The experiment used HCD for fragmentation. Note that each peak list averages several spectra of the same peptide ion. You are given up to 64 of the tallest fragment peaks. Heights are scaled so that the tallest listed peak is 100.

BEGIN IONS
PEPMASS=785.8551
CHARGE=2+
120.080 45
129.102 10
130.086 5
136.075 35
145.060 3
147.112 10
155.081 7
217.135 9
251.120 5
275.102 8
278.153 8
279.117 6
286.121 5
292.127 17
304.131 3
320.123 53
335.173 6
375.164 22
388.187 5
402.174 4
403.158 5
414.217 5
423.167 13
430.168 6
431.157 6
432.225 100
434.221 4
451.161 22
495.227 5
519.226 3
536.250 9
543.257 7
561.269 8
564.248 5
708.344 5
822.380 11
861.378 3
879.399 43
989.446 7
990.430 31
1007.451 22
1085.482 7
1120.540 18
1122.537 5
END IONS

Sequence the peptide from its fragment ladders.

The precursor is at m/z 785.8551, its charge is 2+, and its neutral mass is 1569.696 Da.

y series read C-terminus first; origin at water plus a proton (19.018):
y1 147.112: +128.094 = K
y2 278.153: +131.041 = M
y3 335.173: +57.020 = G
y4 432.225: +97.052 = P
y5 561.269: +129.044 = E
y6 708.344: +147.075 = F
y ion 822.380: +114.036 = maybe N, or G + G
y ion 879.399: +57.019 = G
y ion 1007.451: +128.052 = Q
y ion 1120.540: +113.089 = L/I
Between the last y ion and the whole peptide (MH+): 450.16 = an unresolved gap

b ions read from the N-terminal end; the starting point is a proton (1.007):
b ion 320.123: +319.116 = an unresolved gap
b ion 451.161: +131.038 = M
b ion 564.248: +113.087 = L/I

Reading, N- to C-terminus: [319.116 Da]MLQG[114.036 Da]FEPGMK (unresolved stretches are given as masses). Leu and Ile weigh the same, so both are written L.

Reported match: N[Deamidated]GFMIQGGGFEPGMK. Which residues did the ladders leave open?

- N[Deamidated]GF: calculated 319.117, observed 319.116
- GG: calculated 114.043, observed 114.036
Whole peptide: calculated 1569.696 Da, measured 1569.696.

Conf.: 99%
Ions assigned: 120.080 Imm-F, 129.102 y_1-H2O, 130.086 y_1-NH3, 145.060 a_2, 147.112 y_1, 155.081 PG internal, 251.120 FM-CO internal, 278.153 y_2, 279.117 FM internal, 286.121 PGM internal, 292.127 a_3, 320.123 b_3, 335.173 y_3, 414.217 y_4-H2O, 423.167 a_4, 432.225 y_4, 451.161 b_4, 495.227 y_10-H2O(2+), 536.250 a_5, 543.257 y_5-H2O, 561.269 y_5, 564.248 b_5, 708.344 y_6, 822.380 y_8, 861.378 y_9-H2O, 879.399 y_9, 989.446 y_10-H2O, 990.430 y_10-NH3, 1007.451 y_10, 1120.540 y_11